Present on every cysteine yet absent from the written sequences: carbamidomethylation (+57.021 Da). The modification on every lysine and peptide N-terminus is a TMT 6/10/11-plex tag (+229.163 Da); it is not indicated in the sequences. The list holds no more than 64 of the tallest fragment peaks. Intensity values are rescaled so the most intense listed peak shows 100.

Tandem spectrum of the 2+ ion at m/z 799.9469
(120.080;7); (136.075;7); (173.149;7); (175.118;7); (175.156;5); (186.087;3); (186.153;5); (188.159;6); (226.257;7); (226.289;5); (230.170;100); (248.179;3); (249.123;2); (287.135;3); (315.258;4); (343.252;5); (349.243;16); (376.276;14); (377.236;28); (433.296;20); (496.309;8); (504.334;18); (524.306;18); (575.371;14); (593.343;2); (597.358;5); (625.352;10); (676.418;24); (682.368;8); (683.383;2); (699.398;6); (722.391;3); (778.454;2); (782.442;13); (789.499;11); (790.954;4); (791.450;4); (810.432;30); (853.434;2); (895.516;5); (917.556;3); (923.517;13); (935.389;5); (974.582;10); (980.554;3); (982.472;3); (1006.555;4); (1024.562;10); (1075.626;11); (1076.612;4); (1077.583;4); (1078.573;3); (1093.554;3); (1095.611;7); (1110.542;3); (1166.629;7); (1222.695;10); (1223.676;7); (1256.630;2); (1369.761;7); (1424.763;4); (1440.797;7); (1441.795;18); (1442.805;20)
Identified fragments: 376.28 y1 +K, 1006.56 y6, 1256.63 y8 +YS, 343.25 b1 +L, 593.34 b3 +YS, 722.39 b4 +E, 853.43 b5 +M, 982.47 b6 +E, 1110.54 b7 +Q, 315.26 a1, 790.95 precursor-H2O++, 136.08 immonium Y, 230.17 cleaved tag, 791.45 precursor-H2O++ M+1
Peptide matches:
#1 LYSEMEQLK 90%
Elemental formula: C66[13C]8H121N13[15N]2O21S | Error: +0.1 ppm | Matched intensity: 26% | Protein's organism: Homo sapiens | Residues whose order the peaks leave open: Y2-S3

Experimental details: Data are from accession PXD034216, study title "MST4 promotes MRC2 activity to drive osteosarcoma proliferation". Sample: Homo sapiens. Experimental condition: strain: SaOS-2; material: osteosarcoma cells; tmt mix: MST4 overexpression and empty vector control, three replicates each. Digestion enzyme: trypsin. Instrument used: Orbitrap Fusion. Fragmentation used: HCD.